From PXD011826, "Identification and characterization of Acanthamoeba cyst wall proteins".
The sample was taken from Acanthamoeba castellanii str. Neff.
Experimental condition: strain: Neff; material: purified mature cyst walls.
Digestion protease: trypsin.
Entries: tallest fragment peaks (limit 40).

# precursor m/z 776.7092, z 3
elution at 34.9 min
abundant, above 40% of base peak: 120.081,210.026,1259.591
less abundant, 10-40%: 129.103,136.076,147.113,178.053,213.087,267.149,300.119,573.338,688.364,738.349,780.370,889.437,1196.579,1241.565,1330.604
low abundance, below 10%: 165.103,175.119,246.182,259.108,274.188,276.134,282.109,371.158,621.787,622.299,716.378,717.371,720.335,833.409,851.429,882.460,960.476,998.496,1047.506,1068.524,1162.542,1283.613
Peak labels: 120.081 = imm(F), 129.103 = y1-H2O, 147.113 = y1, 213.087 = internal-PD, 246.182 = y2, 267.149 = a2, 282.109 = internal-PDS-H2O, 300.119 = internal-PDS, 371.158 = internal-APDS, 573.338 = y6, 621.787 = y13-NH3²⁺, 688.364 = y7, 720.335 = b7-H2O, 738.349 = b7, 833.409 = b8-H2O, 851.429 = b8, 889.437 = y9, 960.476 = y10, 998.496 = b9, 1047.506 = y11, 1162.542 = y12, 1241.565 = y13-H2O, 1259.591 = y13
Ranking:
* FFDGASLIFAPDSANSN[+0.9840]GQAAVK, probability 98%
Mods: deamidation on N17; Molecular formula: C104H154N26O35; Theoretical neutral mass: 2327.1070 Da; Mass error: -0.5 ppm; Share of listed intensity explained: 67%; Bond coverage: 12 of 22; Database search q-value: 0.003; Protein: Uncharacterized protein (ACA1_253470, L8HAX9); Protein positions: 188-210; Species: Acanthamoeba castellanii; Order not fixed by the main ion series: F1-L7, N15-S16, G18-A21